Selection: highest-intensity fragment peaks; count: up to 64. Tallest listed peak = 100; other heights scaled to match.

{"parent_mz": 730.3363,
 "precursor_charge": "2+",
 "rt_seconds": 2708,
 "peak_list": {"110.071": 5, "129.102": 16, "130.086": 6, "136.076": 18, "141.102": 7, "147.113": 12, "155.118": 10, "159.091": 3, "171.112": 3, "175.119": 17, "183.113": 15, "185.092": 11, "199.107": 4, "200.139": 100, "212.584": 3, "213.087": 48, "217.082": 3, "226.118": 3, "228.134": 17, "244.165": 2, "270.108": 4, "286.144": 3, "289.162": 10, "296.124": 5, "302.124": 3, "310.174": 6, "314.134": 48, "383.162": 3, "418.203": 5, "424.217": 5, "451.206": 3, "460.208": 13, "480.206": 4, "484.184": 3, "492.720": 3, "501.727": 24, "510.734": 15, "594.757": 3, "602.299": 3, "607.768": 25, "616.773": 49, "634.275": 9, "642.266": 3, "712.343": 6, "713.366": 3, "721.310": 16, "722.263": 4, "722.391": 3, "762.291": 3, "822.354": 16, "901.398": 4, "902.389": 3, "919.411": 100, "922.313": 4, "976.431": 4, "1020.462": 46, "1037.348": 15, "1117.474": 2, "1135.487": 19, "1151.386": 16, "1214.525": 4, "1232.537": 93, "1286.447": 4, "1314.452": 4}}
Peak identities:
- 200.14: a2
- 919.41: y8
- 1232.54: y11
- 616.77: y11^2+
- 213.09: internal PD
- 314.13: internal PDT
- 1020.46: y9
- 607.77: y11-H2O^2+
- 501.73: y9-H2O^2+
- 1135.49: y10
- 228.13: b2
- 175.12: y1
- 721.31: y6
- 822.35: y7
- 510.73: y9^2+
- 460.21: y8^2+
- 185.09: internal PD-CO
- 289.16: y2
- 634.28: y5
- 296.12: internal PDT-H2O
- 418.20: y3
- 901.40: y8-H2O
- 199.11: internal TP
- 1214.53: y11-H2O
- 217.08: internal DT
- 171.11: internal TP-CO
- 451.21: y8-H2O^2+
- 902.39: y8-NH3
- 1117.47: y10-H2O
Best candidate: NIPDTPTSSEENR, 0.99
Modifications: none
Elemental formula: C58H94N18O26
Monoisotopic mass: 1458.6587 Da
Precursor mass error: -0.4 ppm
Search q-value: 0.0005
Source protein: Sucrase-isomaltase, intestinal (Sis, F8VQM5)
Measured neutral mass: 1458.658 Da
Peptide ends: one end was not made by the enzyme
Residues the ladder does not order: N1-I2, S9-E10

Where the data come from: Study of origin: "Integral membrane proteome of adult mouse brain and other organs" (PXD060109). Sampled organism(s): Mus musculus. Sample conditions: genotype: wild type; material: intestine; extract: integral membrane fraction (carbonate-extracted); time: adult. The protein sample was treated with trypsin for digestion.